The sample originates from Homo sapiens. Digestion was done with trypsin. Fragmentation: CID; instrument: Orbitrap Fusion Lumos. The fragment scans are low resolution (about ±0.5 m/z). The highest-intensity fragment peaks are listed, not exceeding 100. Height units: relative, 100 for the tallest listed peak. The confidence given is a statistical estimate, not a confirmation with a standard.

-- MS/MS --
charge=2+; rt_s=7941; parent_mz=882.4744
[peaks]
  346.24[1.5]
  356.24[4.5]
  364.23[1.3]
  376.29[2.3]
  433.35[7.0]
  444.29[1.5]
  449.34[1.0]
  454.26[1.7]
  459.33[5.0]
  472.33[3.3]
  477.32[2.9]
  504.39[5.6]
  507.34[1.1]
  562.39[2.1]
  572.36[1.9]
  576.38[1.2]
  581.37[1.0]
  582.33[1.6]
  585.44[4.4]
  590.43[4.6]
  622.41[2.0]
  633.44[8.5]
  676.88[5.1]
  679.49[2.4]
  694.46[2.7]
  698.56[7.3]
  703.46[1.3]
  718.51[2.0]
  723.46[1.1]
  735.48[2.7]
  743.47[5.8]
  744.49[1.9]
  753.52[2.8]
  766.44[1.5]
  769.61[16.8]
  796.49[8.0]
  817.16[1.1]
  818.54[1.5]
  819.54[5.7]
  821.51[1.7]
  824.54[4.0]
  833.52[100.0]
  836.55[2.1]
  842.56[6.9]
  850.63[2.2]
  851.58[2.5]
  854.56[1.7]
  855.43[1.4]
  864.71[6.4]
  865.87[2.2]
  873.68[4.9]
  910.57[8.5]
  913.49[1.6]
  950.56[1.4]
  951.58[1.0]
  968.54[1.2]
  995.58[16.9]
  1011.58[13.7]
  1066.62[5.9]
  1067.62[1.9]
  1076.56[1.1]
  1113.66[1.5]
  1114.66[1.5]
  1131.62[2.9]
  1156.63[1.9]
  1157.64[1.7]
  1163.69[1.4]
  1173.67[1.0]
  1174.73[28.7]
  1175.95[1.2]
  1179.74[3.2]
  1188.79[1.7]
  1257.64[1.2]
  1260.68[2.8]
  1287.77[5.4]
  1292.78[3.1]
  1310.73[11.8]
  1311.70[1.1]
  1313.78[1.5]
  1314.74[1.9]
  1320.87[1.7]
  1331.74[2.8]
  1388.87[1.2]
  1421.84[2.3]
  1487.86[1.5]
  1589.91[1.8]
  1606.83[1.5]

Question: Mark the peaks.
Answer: y1 (376.29), y2 (433.35), b4-H2O (459.33), b4 (477.32), y3 (504.39), a5 (562.39), b5 (590.43), y4 (633.44), b6-H2O (735.48), b6 (753.52), y5 (796.49), b7-H2O (836.55), precursor-H2O++ (873.68), y6 (910.57), y7 (1011.58), b9 (1131.62), y8 (1174.73), b10 (1260.68), y9 (1287.77), b11 (1331.74)

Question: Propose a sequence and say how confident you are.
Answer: YISLIYTNYEAGK[TMT6plex] 0.99

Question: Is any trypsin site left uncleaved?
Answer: No.